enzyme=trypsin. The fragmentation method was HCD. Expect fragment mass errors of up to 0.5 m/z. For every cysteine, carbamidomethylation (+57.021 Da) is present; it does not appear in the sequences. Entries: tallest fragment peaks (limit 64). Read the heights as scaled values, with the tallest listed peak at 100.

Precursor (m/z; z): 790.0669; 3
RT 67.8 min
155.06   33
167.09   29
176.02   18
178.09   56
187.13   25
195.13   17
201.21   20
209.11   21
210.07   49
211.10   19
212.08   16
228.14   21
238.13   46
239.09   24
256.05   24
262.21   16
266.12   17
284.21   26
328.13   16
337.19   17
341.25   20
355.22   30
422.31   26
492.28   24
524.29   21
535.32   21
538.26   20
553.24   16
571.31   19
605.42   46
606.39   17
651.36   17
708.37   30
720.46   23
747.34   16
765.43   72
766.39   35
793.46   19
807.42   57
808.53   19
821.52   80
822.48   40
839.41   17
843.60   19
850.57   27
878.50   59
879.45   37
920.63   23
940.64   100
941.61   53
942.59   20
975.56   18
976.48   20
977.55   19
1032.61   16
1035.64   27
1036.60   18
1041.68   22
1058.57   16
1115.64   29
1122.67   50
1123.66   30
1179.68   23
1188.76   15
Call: none found
Observed mass: 2367.179 Da